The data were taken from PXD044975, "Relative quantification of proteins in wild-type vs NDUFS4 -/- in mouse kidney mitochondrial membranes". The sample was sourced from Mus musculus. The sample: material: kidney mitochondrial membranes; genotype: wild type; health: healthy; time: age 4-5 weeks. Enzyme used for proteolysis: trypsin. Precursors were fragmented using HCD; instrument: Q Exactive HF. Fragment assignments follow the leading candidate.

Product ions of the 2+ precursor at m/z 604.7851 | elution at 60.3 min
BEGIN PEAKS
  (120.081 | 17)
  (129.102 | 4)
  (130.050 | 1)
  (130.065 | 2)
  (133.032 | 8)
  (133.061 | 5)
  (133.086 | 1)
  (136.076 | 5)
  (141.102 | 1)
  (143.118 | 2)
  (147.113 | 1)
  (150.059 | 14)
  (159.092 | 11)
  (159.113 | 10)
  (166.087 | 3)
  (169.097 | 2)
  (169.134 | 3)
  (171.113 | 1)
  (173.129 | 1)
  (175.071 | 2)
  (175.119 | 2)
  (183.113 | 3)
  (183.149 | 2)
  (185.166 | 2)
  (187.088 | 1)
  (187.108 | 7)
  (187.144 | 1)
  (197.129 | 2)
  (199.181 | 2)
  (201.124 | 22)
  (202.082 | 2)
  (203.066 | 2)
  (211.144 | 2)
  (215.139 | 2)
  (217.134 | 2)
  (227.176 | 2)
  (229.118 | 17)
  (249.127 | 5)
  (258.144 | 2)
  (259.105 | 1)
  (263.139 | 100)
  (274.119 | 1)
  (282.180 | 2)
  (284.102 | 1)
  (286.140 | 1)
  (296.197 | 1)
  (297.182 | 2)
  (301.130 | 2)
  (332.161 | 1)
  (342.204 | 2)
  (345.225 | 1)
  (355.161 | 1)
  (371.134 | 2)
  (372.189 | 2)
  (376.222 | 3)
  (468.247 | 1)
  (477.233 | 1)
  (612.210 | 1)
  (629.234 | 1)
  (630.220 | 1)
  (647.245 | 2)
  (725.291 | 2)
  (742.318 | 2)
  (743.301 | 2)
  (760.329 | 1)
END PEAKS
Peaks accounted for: y1 (150.059) | y2 (249.127) | b2 (203.066) | b6 (647.245) | b7 (760.329) | b3-H2O (371.134) | b6-H2O (629.234) | b6-NH3 (630.220) | b7-H2O (742.318) | b7-NH3 (743.301) | a2 (175.071) | W immonium (159.092)
ID: DSWNSGIISVM
Est. probability: 85%
Lower-ranked matches: something unlisted, 15%
Chemical formula: C52H81N13O18S; Theoretical neutral mass: 1207.5543 Da; Error: +1.1 ppm; Cleavages seen: 5 of 10; Peptide ends: one end was not made by the enzyme; Residues whose order the peaks leave open: D1-S2, W3-G6, I8-S9